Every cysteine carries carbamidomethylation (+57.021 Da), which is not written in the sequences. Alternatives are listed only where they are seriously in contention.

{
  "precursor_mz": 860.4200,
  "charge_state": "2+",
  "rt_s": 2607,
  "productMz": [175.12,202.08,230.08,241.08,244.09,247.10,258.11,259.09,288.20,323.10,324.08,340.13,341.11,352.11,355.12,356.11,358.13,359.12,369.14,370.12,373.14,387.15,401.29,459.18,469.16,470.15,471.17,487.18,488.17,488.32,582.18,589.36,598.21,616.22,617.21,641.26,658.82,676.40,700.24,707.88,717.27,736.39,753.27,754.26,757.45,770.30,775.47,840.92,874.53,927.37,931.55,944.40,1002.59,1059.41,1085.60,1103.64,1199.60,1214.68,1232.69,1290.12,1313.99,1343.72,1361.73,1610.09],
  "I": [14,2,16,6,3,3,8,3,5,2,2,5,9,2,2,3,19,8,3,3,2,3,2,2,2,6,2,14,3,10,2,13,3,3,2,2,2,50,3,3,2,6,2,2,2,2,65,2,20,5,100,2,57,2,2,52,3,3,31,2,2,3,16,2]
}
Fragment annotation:
  175.12 y1
  202.08 a2
  230.08 b2
  241.08 int. EE-18
  244.09 int. DQ
  258.11 int. QE
  259.09 int. EE
  288.20 y2
  340.13 b3-18
  341.11 b3-17
  355.12 int. DQE-18
  358.13 b3
  369.14 int. QEE-18
  373.14 int. DQE
  387.15 int. QEE
  401.29 y3
  459.18 a4
  469.16 b4-18
  470.15 b4-17
  487.18 b4
  488.32 y4
  589.36 y5
  598.21 b5-18
  616.22 b5
  676.40 y6
  700.24 b6-17
  717.27 b6
  736.39 y14-18(2+)
  757.45 y7-18
  770.30 b7-18
  775.47 y7
  874.53 y8
  927.37 b9-17
  931.55 y9
  944.40 b9
  1002.59 y10
  1103.64 y11
  1214.68 y12-18
  1232.69 y12
  1343.72 y13-18
  1361.73 y13
Possible peptides:
1) NDQEETAGVVSTSLIR picked at isotope +1, probability 0.90
Molecular formula: C70H119N21O29; Monoisotopic mass: 1717.8483 Da; Matched intensity: 91%; Protein match: HLA class II histocompatibility antigen, DQ beta 2 chain (HLA-DQB2, P05538); Position in protein: 165-180; Taxon: Homo sapiens; Neutral mass: 1718.825 Da (M+1 peak); Residues whose order the peaks leave open: N1-D2

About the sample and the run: Sampled organism(s): Homo sapiens. Protease for the digest: trypsin. Fragmentation mode: HCD.